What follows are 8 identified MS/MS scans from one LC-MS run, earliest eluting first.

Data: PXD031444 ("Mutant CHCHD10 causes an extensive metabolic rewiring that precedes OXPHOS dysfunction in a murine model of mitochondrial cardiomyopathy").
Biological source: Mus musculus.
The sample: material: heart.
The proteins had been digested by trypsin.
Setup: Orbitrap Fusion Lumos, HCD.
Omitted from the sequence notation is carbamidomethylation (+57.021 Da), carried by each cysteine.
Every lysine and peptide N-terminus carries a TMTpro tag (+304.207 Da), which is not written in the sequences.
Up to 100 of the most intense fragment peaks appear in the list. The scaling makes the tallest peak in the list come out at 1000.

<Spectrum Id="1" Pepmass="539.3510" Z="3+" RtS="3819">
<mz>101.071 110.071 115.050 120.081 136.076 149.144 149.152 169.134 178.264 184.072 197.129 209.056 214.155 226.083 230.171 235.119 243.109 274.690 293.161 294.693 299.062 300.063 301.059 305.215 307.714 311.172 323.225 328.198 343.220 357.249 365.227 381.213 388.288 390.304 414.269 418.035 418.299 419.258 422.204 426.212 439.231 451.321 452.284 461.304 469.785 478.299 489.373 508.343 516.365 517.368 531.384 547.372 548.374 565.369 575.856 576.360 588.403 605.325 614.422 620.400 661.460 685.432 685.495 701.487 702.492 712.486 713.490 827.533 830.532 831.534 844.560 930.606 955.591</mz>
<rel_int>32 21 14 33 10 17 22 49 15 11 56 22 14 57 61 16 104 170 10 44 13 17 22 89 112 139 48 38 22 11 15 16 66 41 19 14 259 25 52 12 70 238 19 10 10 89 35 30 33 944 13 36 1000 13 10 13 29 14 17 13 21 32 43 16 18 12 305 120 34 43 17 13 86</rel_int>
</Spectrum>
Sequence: LVPVNQIPK
Certainty: firm
PTMs: only the fixed ones
Precursor mass error: -0.4 ppm
Precursor neutral mass: 1615.031 Da
Residues the ladder does not order: none
Fragment assignments: 451.32 [y1]; 548.37 [y2]; 274.69 [y2^2]; 661.46 [y3]; 452.28 [y5^2]; 418.30 [b1]; 517.37 [b2]; 614.42 [b3]; 713.49 [b4]; 827.53 [b5]; 955.59 [b6]; 390.30 [a1]; 489.37 [a2]; 685.50 [a4]; 169.13 [int VP-28]; 197.13 [int VP]; 243.11 [int NQ]; 311.17 [int PVN]; 439.23 [int PVNQ]; 101.07 [imm(Q)]; 305.22 [whole tag]

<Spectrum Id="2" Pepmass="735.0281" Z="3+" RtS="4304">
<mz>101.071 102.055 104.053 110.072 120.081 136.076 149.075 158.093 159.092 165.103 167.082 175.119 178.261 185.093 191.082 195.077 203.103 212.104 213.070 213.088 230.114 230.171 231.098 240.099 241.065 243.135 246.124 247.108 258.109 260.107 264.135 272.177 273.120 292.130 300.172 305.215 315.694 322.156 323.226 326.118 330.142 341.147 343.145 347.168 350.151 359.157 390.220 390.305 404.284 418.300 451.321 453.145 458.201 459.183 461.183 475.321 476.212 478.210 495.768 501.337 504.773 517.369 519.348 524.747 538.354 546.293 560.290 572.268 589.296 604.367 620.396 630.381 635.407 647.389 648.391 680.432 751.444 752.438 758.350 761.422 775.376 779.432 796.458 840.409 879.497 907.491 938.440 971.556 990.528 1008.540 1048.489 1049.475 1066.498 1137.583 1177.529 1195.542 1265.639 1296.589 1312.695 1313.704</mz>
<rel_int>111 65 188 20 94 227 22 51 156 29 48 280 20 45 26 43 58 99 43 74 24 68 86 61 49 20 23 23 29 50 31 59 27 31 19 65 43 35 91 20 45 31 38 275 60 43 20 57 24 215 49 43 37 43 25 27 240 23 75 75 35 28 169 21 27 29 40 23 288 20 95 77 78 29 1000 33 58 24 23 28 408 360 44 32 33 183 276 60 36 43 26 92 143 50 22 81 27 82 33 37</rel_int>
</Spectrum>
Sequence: LTEMQTEQYWIEGDR
Certainty: firm
PTMs: only the fixed ones
Precursor mass error: +1.7 ppm
Precursor neutral mass: 2202.062 Da
Residues the ladder does not order: G13-D14
Fragment assignments: 175.12 [y1]; 347.17 [y3]; 476.21 [y4]; 589.30 [y5]; 775.38 [y6]; 938.44 [y7]; 1066.50 [y8]; 1195.54 [y9]; 1296.59 [y10]; 418.30 [b1]; 519.35 [b2]; 648.39 [b3]; 779.43 [b4]; 907.49 [b5]; 1008.54 [b6]; 1137.58 [b7]; 1265.64 [b8]; 158.09 [y1-17]; 273.12 [y2-17]; 330.14 [y3-17]; 458.20 [y4-18]; 459.18 [y4-17]; 572.27 [y5-17]; 758.35 [y6-17]; 1048.49 [y8-18]; 1049.48 [y8-17]; 524.75 [y8-18^2]; 1177.53 [y9-18]; 501.34 [b2-18]; 630.38 [b3-18]; 761.42 [b4-18]; 990.53 [b6-18]; 390.31 [a1]; 620.40 [a3]; 879.50 [a5]; 203.10 [int TE-28]; 212.10 [int QT-18]; 213.09 [int TE-18]; 230.11 [int QT]; 231.10 [int TE]; 240.10 [int EQ-18]; 243.14 [int IE]; 258.11 [int EQ]; 260.11 [int MQ]; 264.14 [int QY-28]; 272.18 [int WI-28]; 292.13 [int QY]; 300.17 [int WI]; 322.16 [int YW-28]; 341.15 [int QTE-18]; 350.15 [int YW]; 359.16 [int QTE]; 478.21 [int QYW]; 101.07 [imm(Q)]; 102.06 [imm(E)]; 104.05 [imm(M)]; 136.08 [imm(Y)]; 159.09 [imm(W)]; 305.22 [whole tag]

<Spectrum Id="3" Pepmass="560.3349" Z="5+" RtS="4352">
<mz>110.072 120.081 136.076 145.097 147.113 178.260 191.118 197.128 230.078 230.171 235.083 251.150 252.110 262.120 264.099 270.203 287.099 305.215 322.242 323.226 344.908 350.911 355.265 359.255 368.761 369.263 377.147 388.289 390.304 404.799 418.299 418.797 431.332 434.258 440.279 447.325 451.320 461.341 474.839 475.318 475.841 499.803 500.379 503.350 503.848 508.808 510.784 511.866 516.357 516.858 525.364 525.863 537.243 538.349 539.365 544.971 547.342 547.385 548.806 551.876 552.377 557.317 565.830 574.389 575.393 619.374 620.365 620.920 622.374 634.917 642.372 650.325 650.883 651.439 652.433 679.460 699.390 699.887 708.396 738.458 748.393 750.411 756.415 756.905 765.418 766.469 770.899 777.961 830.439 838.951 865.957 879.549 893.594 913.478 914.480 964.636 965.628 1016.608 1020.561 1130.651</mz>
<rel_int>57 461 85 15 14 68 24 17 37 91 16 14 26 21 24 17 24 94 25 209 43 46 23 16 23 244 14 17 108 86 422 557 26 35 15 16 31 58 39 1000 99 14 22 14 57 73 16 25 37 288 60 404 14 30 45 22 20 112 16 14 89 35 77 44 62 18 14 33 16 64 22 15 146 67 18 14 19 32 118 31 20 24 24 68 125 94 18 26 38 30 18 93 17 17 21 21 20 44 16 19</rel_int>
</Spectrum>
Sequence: KVITAFNDGLNHLDSLK
Certainty: firm
PTMs: only the fixed ones
Precursor mass error: +2.2 ppm
Precursor neutral mass: 2796.638 Da
Residues the ladder does not order: I3-T4, S15-L16
Fragment assignments: 451.32 [y1]; 651.44 [y3]; 766.47 [y4]; 879.55 [y5]; 440.28 [y5^2]; 1016.61 [y6]; 508.81 [y6^2]; 1130.65 [y7]; 565.83 [y7^2]; 622.37 [y8^2]; 650.88 [y9^2]; 434.26 [y9^3]; 708.40 [y10^2]; 765.42 [y11^2]; 838.95 [y12^2]; 369.26 [b1^2]; 418.80 [b2^2]; 525.86 [b4^2]; 634.92 [b6^2]; 777.96 [b9^2]; 547.39 [y2-17]; 499.80 [y6-18^2]; 557.32 [y7-17^2]; 642.37 [y9-17^2]; 699.39 [y10-18^2]; 699.89 [y10-17^2]; 756.42 [y11-18^2]; 756.91 [y11-17^2]; 830.44 [y12-17^2]; 865.96 [y13-17^2]; 516.86 [b4-18^2]; 552.38 [b5-18^2]; 230.08 [int ND]; 251.15 [int HL]; 252.11 [int NH]; 262.12 [int FN]; 287.10 [int NDG]; 377.15 [int FND]; 110.07 [imm(H)]; 120.08 [imm(F)]; 305.22 [whole tag]

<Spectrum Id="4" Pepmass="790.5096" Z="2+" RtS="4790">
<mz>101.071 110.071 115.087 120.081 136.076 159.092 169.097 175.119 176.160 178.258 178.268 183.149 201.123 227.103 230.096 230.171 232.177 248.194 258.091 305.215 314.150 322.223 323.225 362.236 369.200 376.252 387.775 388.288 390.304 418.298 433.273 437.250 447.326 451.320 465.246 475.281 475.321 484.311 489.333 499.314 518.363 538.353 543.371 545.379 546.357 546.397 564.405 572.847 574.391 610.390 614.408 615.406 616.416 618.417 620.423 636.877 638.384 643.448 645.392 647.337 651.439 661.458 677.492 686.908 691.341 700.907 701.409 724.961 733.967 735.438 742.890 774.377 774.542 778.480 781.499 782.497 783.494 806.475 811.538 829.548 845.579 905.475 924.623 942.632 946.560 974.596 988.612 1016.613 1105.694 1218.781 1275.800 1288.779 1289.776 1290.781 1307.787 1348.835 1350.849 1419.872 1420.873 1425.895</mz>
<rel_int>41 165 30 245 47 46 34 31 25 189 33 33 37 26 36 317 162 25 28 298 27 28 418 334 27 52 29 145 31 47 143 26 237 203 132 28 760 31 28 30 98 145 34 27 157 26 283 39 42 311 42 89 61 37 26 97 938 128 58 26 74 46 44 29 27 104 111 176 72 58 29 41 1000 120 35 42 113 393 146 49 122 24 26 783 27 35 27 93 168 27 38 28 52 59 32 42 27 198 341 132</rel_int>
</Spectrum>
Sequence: GIWELLLK
Certainty: good
PTMs: only the fixed ones
Precursor mass error: +3.3 ppm
Precursor neutral mass: 1579.005 Da
Residues the ladder does not order: W3-L5
Fragment assignments: 451.32 [y1]; 564.41 [y2]; 677.49 [y3]; 1105.69 [y6]; 1218.78 [y7]; 362.24 [b1]; 475.32 [b2]; 1016.61 [b6]; 546.40 [y2-18]; 447.33 [a2]; 988.61 [a6]; 781.50 [p-18^2]; 159.09 [imm(W)]; 305.22 [whole tag]

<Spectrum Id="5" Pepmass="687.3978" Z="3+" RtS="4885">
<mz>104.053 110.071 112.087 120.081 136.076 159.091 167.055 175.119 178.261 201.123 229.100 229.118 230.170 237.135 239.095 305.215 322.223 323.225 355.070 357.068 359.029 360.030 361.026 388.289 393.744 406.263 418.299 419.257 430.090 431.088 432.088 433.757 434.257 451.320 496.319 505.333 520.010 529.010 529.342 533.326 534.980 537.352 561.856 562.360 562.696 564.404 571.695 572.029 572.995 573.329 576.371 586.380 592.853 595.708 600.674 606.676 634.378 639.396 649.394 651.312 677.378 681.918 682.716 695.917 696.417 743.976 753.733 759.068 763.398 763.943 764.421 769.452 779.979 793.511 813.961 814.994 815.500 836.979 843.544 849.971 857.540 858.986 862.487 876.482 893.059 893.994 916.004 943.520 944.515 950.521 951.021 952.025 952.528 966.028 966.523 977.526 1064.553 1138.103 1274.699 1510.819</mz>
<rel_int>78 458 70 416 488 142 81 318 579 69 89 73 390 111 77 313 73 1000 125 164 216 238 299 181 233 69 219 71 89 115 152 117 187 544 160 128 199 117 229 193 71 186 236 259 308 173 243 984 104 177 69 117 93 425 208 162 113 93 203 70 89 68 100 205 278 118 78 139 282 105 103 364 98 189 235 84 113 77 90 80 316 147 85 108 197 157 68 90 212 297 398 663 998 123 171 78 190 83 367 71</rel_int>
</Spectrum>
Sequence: EVPRPLSTLPMFNVR
Certainty: firm
PTMs: only the fixed ones
Precursor mass error: +6.9 ppm
Precursor neutral mass: 2059.172 Da
Residues the ladder does not order: P3-R4, P5-L6, P10-F12
Fragment assignments: 175.12 [y1]; 763.40 [y6]; 876.48 [y7]; 977.53 [y8]; 1064.55 [y9]; 1274.70 [y11]; 764.42 [y13^2]; 813.96 [y14^2]; 434.26 [b1]; 533.33 [b2]; 393.74 [b4^2]; 592.85 [b8^2]; 649.39 [b9^2]; 836.98 [b12^2]; 893.99 [b13^2]; 943.52 [b14^2]; 1510.82 [y13-17]; 769.45 [b4-17]; 433.76 [b5-17^2]; 406.26 [a1]; 505.33 [a2]; 104.05 [imm(M)]; 112.09 [imm(R-17)]; 120.08 [imm(F)]; 305.22 [whole tag]

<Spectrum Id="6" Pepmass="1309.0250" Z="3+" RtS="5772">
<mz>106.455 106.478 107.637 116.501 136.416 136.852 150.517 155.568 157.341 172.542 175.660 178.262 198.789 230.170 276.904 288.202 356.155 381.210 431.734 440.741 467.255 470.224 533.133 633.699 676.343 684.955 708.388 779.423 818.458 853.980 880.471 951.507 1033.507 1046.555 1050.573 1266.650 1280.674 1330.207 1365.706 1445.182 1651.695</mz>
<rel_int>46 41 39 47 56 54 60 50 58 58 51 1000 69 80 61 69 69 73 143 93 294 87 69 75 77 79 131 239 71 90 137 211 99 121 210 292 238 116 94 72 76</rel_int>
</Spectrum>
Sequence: SGASTATAVTDVPSGNLAGAGEAGKLEEVMQELR
Certainty: good
PTMs: only the fixed ones
Precursor mass error: +3.5 ppm
Precursor neutral mass: 3924.053 Da
Residues the ladder does not order: S1-T5, T10-D11, P13-L17, A18-E22, G24-L26, E27-V29, M30-E32, L33-R34
Fragment assignments: 288.20 [y2]; 676.34 [y5]; 1033.51 [y8]; 818.46 [y11^2]; 853.98 [y12^2]; 1046.56 [y17^2]; 1280.67 [y22^2]; 1330.21 [y23^2]; 708.39 [b5]; 779.42 [b6]; 880.47 [b7]; 951.51 [b8]; 1050.57 [b9]; 1266.65 [b11]; 356.16 [int PSGN]

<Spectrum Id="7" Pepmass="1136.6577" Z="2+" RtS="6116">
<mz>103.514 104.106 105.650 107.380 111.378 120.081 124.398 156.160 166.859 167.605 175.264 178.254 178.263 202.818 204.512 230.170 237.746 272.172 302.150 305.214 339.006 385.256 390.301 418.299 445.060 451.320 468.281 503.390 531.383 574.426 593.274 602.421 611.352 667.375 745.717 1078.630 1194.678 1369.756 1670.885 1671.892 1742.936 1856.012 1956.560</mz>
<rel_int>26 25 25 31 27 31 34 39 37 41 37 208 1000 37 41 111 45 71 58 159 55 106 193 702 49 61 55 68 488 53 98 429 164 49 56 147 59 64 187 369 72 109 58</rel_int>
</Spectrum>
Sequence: LLAPGFYQPSLAVPELPR
Certainty: good
PTMs: only the fixed ones
Precursor mass error: +2.5 ppm
Precursor neutral mass: 2271.301 Da
Residues the ladder does not order: P4-F6, Y7-Q8, P9-V13, P14-E15, P17-R18
Fragment assignments: 272.17 [y2]; 385.26 [y3]; 611.35 [y5]; 1078.63 [y10]; 1369.76 [y12]; 1670.89 [y15]; 418.30 [b1]; 531.38 [b2]; 602.42 [b3]; 1194.68 [b8]; 390.30 [a1]; 503.39 [a2]; 574.43 [a3]; 302.15 [int PGF]; 468.28 [int PSLAV]; 593.27 [int PGFYQ]; 120.08 [imm(F)]; 305.21 [whole tag]; 1671.89 [y15 13C]

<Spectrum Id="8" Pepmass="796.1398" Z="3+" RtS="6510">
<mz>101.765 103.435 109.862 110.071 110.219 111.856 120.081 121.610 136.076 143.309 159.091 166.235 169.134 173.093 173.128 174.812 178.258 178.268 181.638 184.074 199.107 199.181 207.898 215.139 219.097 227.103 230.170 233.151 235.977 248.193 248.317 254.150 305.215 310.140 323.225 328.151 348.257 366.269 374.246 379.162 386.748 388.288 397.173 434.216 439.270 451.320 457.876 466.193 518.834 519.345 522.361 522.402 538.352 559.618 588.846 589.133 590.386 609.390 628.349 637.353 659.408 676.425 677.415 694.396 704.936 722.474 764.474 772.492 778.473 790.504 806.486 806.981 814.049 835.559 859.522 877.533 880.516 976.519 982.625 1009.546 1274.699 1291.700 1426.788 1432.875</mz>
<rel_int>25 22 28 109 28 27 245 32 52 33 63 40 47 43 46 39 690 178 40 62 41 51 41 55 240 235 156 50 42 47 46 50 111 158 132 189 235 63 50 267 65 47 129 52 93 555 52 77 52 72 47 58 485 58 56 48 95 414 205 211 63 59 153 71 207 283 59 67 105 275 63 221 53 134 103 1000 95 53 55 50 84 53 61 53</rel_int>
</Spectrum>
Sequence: TLASLSPETSLFIIASK
Certainty: firm
PTMs: only the fixed ones
Precursor mass error: -1.7 ppm
Precursor neutral mass: 2385.398 Da
Residues the ladder does not order: T1-L2, P7-S10
Fragment assignments: 451.32 [y1]; 538.35 [y2]; 609.39 [y3]; 722.47 [y4]; 835.56 [y5]; 982.63 [y6]; 519.35 [b2]; 590.39 [b3]; 677.42 [b4]; 790.50 [b5]; 877.53 [b6]; 1291.70 [b10]; 659.41 [b4-18]; 772.49 [b5-18]; 859.52 [b6-18]; 310.14 [int PET-18]; 328.15 [int PET]; 374.25 [int LFI]; 120.08 [imm(F)]; 305.22 [whole tag]